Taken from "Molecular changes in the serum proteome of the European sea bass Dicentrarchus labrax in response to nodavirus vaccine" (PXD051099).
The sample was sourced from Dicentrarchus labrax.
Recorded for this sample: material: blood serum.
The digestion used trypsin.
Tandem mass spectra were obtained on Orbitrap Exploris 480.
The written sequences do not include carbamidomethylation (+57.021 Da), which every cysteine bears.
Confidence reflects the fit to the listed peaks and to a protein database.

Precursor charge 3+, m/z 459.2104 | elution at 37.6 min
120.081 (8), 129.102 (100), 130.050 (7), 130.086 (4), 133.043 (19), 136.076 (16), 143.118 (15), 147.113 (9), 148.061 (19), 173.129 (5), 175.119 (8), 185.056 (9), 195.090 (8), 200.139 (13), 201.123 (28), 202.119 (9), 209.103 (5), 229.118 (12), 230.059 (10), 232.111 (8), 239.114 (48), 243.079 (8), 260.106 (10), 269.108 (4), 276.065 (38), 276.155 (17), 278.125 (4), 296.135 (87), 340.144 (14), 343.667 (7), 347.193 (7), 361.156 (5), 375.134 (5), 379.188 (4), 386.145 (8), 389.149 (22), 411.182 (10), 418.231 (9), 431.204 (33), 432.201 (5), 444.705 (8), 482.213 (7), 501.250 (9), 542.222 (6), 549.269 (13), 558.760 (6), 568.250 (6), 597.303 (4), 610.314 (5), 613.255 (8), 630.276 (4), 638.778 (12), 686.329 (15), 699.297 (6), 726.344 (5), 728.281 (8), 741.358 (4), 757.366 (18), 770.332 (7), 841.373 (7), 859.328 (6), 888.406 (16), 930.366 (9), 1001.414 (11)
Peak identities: 130.050: y(1)-H2O | 133.043: imm. C(cam) | 148.061: y(1) | 232.111: a(2) | 260.106: b(2) | 276.155: y(2) | 340.144: int MAH | 343.667: y(6)++ | 347.193: y(3) | 375.134: b(3) | 379.188: y(7)++ | 389.149: int CDL | 411.182: int AHMA | 418.231: y(4) | 444.705: y(8)++ | 501.250: y(9)++ | 549.269: y(5) | 558.760: y(10)++ | 638.778: y(11)++ | 686.329: y(6) | 757.366: y(7) | 888.406: y(8)
Proposed peptides:
1. VCDLMAHMAAKE (prob. 0.99)
PTMs: only the fixed ones
Chemical formula: C56H94N16O18S3
Error: -0.0 ppm
Intensity explained: 30%
Backbone bonds with an ion: 11 of 11
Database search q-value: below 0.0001